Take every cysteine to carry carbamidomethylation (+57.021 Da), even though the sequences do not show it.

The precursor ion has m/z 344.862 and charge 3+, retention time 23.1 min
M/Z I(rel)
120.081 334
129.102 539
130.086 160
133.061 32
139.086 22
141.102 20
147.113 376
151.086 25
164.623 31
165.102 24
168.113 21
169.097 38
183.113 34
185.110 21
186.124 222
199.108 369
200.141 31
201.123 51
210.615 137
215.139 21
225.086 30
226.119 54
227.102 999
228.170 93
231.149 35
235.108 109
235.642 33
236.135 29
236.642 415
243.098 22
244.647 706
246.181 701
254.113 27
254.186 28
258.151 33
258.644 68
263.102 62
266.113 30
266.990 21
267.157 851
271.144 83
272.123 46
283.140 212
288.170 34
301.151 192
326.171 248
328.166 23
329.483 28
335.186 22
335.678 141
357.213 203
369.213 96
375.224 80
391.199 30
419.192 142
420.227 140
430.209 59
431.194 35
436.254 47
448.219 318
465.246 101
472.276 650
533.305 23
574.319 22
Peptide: GKDFIPEVK - near certain
Calculated monoisotopic mass: 1031.5651 Da | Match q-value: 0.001 | Taxon: Salmo salar
Labelled peaks: 120.081 = imm(F); 129.102 = y1-H2O; 130.086 = y1-NH3; 147.113 = y1; 168.113 = b2-H2O; 169.097 = b2-NH3; 186.124 = b2; 199.108 = internal PE-CO; 227.102 = internal PE; 228.170 = y2-H2O; 235.108 = internal DF-CO; 236.642 = y4++; 246.181 = y2; 263.102 = internal DF; 283.140 = b3-H2O; 301.151 = b3; 326.171 = internal PEV; 357.213 = y3-H2O; 375.224 = y3; 391.199 = internal KDF; 420.227 = a4; 430.209 = b4-H2O; 431.194 = b4-NH3; 448.219 = b4; 472.276 = y4

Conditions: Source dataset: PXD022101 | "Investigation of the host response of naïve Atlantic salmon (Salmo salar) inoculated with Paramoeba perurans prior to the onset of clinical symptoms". The sample was taken from Salmo salar. Experimental condition: material: blood serum. Digest: trypsin. Instrument: Q Exactive (fragmentation by HCD).